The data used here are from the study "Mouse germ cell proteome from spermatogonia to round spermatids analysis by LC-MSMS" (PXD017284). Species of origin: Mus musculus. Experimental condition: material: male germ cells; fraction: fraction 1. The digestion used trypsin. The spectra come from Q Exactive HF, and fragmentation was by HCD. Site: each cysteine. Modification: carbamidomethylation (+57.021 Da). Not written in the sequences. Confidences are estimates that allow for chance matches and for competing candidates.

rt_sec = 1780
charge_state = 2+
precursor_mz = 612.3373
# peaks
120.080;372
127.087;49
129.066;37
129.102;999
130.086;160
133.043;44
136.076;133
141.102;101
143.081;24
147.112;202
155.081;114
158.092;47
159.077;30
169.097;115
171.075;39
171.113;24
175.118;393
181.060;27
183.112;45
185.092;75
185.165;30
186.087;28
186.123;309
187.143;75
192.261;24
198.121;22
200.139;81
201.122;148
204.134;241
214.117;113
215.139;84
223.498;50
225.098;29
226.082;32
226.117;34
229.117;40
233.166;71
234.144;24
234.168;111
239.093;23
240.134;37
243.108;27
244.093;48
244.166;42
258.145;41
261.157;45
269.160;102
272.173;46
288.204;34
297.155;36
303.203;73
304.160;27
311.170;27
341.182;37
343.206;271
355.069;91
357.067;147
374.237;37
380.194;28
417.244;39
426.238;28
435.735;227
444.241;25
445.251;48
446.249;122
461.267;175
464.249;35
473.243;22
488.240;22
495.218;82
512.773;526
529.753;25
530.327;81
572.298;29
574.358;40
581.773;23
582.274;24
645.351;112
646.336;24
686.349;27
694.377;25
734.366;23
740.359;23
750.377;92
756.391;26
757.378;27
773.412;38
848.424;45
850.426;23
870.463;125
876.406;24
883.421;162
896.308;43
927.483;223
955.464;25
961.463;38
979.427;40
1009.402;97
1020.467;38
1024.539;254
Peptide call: AKPGPQDIIER - very high
Modified residues: none | Intensity explained: 27% | Bond coverage: 9 of 10 | Protein: Ribosome biogenesis protein NOP53 (Nop53, Q8BK35) | Taxon: Mus musculus | Measured neutral mass: 1222.660 Da
Assignments:
175.12  y1
304.16  y2
417.24  y3
530.33  y4
645.35  y5
773.41  y6
870.46  y7
435.74  y7 2+
927.48  y8
464.25  y8 2+
1024.54  y9
512.77  y9 2+
200.14  b2
158.09  y1-NH3
756.39  y6-NH3
183.11  b2-NH3
380.19  internal PGPQ
495.22  internal PGPQD